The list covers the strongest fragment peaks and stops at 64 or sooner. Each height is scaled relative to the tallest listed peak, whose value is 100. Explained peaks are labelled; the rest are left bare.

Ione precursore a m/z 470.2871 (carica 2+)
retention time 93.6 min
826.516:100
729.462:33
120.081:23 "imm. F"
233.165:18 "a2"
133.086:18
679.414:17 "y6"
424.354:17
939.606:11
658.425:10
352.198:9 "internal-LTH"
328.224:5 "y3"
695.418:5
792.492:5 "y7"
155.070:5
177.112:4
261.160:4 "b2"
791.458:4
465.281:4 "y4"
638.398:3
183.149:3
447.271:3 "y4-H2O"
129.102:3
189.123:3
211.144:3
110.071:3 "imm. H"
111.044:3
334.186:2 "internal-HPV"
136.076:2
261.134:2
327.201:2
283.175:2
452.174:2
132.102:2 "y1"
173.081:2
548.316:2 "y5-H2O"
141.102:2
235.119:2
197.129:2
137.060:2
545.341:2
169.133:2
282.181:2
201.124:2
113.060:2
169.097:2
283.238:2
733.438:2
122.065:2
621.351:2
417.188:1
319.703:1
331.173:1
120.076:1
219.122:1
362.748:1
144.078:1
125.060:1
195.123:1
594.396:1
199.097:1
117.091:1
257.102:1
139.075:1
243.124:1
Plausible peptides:
#1 FLLTHPVL (near certain, 99%)
Mods: none
Formula: C47H74N10O10
Theoretical neutral mass: 938.5589 Da
Backbone bonds with an ion: 5 of 7
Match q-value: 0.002
Protein: Enhancer of mRNA-decapping protein 4 (EDC4, Q6P2E9)
Residues: 453-460
Order not fixed by the main ion series: L3-T4, P6-V7
Likely co-fragmented peptide: LPALRSIGL, charge 2, m/z 470.30; its peaks: y2 189.123, b2 211.144, b3 282.181, y5 545.341, b6 638.398, y6 658.425, y7 729.462, y8 826.516

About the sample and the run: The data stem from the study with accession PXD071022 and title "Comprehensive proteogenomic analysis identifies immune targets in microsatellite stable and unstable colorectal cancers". Derived from Homo sapiens. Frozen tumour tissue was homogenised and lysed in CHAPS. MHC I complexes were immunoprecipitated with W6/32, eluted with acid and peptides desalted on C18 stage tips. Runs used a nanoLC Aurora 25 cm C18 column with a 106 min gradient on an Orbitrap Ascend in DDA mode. Sample details: material: primary tumor tissue (colon); clinical group: colorectal adenocarcinoma; extract: HLA class I peptides (W6/32 immunoprecipitation). A protease was not used on the sample before the peptides were measured. The instrument was Orbitrap Ascend.